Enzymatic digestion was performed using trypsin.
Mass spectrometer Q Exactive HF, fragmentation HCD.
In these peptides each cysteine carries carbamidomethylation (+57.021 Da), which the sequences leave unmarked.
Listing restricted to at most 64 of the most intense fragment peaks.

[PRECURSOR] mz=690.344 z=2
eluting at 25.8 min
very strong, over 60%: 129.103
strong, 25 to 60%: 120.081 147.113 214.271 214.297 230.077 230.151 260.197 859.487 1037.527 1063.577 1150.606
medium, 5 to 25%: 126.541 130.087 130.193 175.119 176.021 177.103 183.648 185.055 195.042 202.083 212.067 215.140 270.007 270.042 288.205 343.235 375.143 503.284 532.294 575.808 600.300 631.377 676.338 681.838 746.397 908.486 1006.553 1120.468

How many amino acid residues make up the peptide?
Peptide length = 12 residues.

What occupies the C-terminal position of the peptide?
Lysine [K].

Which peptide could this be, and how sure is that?
#1 DNSGFIDKNELK (0.99)

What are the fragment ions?
129.103  y1-18
1150.606  y10
147.113  y1
230.077  b2
120.081  immonium F
260.197  y2
859.487  y7
1063.577  y9
130.087  y1-17
746.397  y6
681.838  precursor-17^2
503.284  y4
575.808  y10^2
631.377  y5
1006.553  y8
532.294  y9^2
202.083  a2
212.067  b2-18

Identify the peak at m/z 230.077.
At m/z 230.077 the ion is b2, which denotes the first 2 residues (DN), charge 1+.

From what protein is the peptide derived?
Programmed cell death protein 6 (pdcd6, Q7T3D5), residues 99 to 110.